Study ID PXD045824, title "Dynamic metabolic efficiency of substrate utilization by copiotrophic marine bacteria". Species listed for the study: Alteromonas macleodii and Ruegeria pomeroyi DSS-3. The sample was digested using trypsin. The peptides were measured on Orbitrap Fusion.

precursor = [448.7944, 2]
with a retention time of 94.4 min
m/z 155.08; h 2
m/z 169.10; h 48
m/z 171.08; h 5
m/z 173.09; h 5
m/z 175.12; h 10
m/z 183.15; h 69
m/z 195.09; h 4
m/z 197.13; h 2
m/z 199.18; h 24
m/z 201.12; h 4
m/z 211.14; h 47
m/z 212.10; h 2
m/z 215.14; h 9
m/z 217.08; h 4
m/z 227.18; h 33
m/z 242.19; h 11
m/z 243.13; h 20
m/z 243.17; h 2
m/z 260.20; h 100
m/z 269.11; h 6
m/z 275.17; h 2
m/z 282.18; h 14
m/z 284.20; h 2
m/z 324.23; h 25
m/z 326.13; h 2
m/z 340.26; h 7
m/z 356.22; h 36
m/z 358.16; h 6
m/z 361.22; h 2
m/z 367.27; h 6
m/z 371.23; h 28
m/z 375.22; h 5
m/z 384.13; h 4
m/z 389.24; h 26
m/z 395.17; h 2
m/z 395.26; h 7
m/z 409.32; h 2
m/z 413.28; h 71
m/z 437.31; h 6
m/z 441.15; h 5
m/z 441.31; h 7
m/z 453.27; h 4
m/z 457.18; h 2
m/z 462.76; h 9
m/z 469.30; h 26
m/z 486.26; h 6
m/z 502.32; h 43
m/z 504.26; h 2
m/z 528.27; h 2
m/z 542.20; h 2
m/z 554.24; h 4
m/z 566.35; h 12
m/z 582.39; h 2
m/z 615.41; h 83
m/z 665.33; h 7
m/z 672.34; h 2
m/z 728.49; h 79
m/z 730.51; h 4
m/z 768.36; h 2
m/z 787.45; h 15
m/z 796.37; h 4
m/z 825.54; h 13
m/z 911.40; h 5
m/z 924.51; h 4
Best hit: APLLIELK (prob. 0.99)
Matched intensity: 84% | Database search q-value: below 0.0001 | Source protein: Glycerophosphoryl diester phosphodiesterase, putative (SPO3731, Q5LM33) | Location: 109-116
Assignments:
- y2, 260.20
- y3, 389.24
- y4, 502.32
- y5, 615.41
- y6, 728.49
- y7, 825.54
- y7^2+, 413.28
- b2, 169.10
- b3, 282.18
- b4, 395.26
- y2-18, 242.19
- y2-17, 243.17
- y3-18, 371.23
- a4, 367.27
- PL-28 internal, 183.15
- LL-28 internal, 199.18
- PL internal, 211.14
- IE-28 internal, 215.14
- LL internal, 227.18
- IE internal, 243.13
- PLL internal, 324.23
- LLI internal, 340.26
- LIE internal, 356.22
- PLLI internal, 437.31
- LLIE internal, 469.30
- PLLIE internal, 566.35
Probable second peptide in the scan: ATDMHGLLEDLK/3 at m/z 448.23, with b2 173.09, y3 375.22, y4 504.26, y7 787.45, y8 924.51